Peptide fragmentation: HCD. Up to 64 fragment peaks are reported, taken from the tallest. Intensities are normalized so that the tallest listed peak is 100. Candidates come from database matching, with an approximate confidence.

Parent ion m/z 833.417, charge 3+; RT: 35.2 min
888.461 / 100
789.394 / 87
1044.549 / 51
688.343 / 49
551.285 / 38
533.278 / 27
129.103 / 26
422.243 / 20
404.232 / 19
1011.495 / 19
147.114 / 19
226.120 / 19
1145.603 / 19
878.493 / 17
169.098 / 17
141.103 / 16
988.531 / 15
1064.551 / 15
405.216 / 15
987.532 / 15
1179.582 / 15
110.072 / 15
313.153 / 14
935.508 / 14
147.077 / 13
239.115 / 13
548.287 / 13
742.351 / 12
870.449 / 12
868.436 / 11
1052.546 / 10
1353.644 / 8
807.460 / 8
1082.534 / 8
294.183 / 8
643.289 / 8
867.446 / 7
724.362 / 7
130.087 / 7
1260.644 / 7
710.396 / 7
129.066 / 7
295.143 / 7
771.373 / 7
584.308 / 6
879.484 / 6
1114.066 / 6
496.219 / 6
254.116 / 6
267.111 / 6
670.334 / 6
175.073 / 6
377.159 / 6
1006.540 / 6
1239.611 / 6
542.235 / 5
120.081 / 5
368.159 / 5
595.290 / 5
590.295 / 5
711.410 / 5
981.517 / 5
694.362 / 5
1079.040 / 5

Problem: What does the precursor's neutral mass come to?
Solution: By the relation M = (m/z − 1.00728) × 3, M is 2497.229 Da.

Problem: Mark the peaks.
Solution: y1 +K at 147.114; y2 +F at 294.183; y3 +Q at 422.243; y4 +E at 551.285; y5 +H at 688.343; y6 +T at 789.394; y7 +V at 888.461; y8 +V at 987.532; y9 +G at 1044.549; y10 +T at 1145.603; y1-H2O at 129.103; y1-NH3 at 130.087; y3-H2O at 404.232; y3-NH3 at 405.216; y4-H2O at 533.278; y5-H2O at 670.334; y7-H2O at 870.449; a3 at 313.153; internal-GA at 129.066; internal-TH at 239.115; internal-HE at 267.111; internal-THE at 368.159; internal-THEQ at 496.219; internal-HEQF at 542.235; imm. H at 110.072; imm. F at 120.081; y8 isotope at 988.531

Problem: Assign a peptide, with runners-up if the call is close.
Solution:
#1 QDPTVAKGALAGEDTGVVTHEQFK - 90%

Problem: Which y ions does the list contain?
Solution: y1, y2, y3, y4, y5, y6, y7, y8, y9 and y10.

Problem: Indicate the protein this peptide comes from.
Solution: Serine/threonine-protein kinase PAK 6 (PAK6, Q9NQU5), residues 368 to 391.

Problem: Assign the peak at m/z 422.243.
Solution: m/z 422.243: y3, the last 3 residues (QFK), charge 1+.

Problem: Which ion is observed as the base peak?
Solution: Assignment for m/z 888.461: y7, i.e. the last 7 residues (VTHEQFK), charge 1+.